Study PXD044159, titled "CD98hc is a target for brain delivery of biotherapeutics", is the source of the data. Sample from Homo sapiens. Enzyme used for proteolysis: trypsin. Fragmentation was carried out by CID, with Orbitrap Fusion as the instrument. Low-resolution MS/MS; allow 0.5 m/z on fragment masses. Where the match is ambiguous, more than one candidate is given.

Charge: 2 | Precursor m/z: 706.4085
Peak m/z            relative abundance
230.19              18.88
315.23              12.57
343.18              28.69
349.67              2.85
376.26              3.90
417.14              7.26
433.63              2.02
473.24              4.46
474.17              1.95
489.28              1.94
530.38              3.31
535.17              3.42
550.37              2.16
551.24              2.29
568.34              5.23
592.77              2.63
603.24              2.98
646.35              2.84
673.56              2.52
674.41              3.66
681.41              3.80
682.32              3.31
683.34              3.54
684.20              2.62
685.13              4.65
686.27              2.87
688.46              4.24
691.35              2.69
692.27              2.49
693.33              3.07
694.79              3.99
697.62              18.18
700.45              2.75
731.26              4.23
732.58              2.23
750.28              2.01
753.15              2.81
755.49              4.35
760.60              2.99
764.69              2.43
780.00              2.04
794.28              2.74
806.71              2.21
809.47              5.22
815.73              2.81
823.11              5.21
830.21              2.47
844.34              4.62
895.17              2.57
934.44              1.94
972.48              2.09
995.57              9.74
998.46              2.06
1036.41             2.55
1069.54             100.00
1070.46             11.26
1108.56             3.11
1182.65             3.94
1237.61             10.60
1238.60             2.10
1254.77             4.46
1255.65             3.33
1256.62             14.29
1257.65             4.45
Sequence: [TMT6plex]-LPQLQGEIER (secure)
Modified residues: a TMT 6/10/11-plex tag on the N-terminus
Bonds covered: 8 of 9
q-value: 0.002
Source protein: Nesprin-2 (SYNE2, Q8WXH0)
Residues: 4032-4041
Protein's organism: Homo sapiens
Neutral mass: 1410.802 Da
Order taken from the database: G6-E7
Annotated peaks: a1 = 315.23; b1 = 343.18; y3 = 417.14; b3-H2O = 550.37; b3-NH3 = 551.24; b3 = 568.34; y5 = 603.24; b4 = 681.41; precursor-H2O²⁺ = 697.62; y6 = 731.26; b5 = 809.47; y7 = 844.34; y8 = 972.48; b7 = 995.57; y9 = 1069.54; y9 iso1 = 1070.46; b8 = 1108.56; b9 = 1237.61; b9 iso1 = 1238.60